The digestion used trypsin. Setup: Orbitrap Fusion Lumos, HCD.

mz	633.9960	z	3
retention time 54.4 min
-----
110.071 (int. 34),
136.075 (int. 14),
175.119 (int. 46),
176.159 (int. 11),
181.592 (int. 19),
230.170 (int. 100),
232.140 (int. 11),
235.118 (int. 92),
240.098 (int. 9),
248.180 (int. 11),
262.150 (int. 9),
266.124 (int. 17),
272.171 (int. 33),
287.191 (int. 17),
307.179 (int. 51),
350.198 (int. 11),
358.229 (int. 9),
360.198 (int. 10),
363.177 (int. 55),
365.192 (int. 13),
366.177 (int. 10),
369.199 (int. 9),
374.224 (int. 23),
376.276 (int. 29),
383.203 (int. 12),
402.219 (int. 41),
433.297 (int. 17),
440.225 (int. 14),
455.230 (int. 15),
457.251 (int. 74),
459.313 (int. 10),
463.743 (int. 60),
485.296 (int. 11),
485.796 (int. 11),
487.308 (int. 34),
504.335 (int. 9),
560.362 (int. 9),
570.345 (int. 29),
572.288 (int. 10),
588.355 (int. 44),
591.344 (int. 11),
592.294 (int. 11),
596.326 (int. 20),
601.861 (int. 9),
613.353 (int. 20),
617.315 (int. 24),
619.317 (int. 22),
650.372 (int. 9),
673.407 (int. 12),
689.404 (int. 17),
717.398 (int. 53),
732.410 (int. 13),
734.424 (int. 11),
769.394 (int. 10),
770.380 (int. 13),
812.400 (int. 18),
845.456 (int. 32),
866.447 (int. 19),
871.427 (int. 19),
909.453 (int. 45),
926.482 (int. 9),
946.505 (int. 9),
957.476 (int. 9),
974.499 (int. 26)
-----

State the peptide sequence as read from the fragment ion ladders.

Since the precursor at m/z 633.9960 has charge 3+, its neutral mass is 1898.966 Da.

The y-ion series, read from the C-terminus, with a start of 19.018 (water plus a proton):
y1 175.119: +156.101 = R
y2 232.140: +57.021 = G
y? 360.198: +128.058 = a gap, perhaps Q, or A + G
y? 457.251: +97.053 = P
y? 613.353: +156.102 = R
y? 926.482: +313.129 = a stretch that the mass alone does not identify
Step from the last y ion to MH+: 973.49 = a stretch that the mass alone does not identify

b series, N-terminal residue first, counted from a proton (1.007):
b1 287.191: +286.184 = G with the terminal +229.16
b2 374.224: +87.033 = S
b3 487.308: +113.084 = L/I
b4 588.355: +101.047 = T
b5 717.398: +129.043 = E
b6 845.456: +128.058 = Q
b7 974.499: +129.043 = E

That gives (+229.16)-GSLTEQE[313.129 Da]RP[128.058 Da]GR; these steps do not settle the rest. Any L could be I.

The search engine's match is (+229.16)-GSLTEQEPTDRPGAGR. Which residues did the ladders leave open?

PTD weighs 313.127, for the gap of 313.129.
GA weighs 128.059, for the gap of 128.058.
Its calculated mass is 1898.965 Da, and the precursor gives 1898.966.

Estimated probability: 99%
Fragment assignments:
- y1, 175.119
- intact tag, 230.170
- y2, 232.140
- b1, 287.191
- y6^2, 307.179
- y4, 360.198
- b2, 374.224
- y5-NH3, 440.225
- y9-NH3^2, 455.230
- y5, 457.251
- a3, 459.313
- y9^2, 463.743
- b3, 487.308
- a4, 560.362
- b4-H2O, 570.345
- b4, 588.355
- y11^2, 592.294
- y6-NH3, 596.326
- y6, 613.353
- a5, 689.404
- b5, 717.398
- y8-NH3, 812.400
- b6, 845.456
- y9-NH3, 909.453
- y9, 926.482
- a7, 946.505
- b7-NH3, 957.476
- b7, 974.499